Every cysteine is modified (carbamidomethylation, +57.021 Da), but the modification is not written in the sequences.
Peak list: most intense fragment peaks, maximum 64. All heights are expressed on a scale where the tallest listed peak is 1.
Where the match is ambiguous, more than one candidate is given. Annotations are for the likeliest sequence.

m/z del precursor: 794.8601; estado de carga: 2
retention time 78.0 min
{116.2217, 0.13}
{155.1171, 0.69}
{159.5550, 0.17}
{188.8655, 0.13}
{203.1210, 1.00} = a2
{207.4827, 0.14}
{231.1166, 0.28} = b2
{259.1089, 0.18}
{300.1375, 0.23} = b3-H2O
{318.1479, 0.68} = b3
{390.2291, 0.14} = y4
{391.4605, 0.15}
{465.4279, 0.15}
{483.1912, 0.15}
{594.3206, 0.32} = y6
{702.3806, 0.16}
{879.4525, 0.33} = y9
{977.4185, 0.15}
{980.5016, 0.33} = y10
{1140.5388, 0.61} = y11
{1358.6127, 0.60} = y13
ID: VMSMCTGDLGFTAAK
Match probability: 0.99
Modifications: only the fixed ones
Precursor mass error: -2.4 ppm
Cleavages seen: 7 of 14
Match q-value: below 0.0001
Protein match: Serine--tRNA ligase (serS, P37464)
Location: 319-333
Organism: Bacillus subtilis
Neutral mass: 1587.706 Da
Order not fixed by the main ion series: V1-M2, G7-L9, G10-F11, T12-K15

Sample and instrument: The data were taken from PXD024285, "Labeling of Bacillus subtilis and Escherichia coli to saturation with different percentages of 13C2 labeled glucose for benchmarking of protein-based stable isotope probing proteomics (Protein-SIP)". Species in the dataset: Escherichia coli and Bacillus subtilis subsp. subtilis 6051-HGW. Sample conditions: strain: ATCC 6051; material: cells; medium: Bacillus minimal medium with glucose; treatment: glucose-2-13C labeling; dose: 0% 13C2 glucose (natural abundance). enzyme=trypsin. The instrument was Q Exactive Plus, and the fragmentation method was HCD.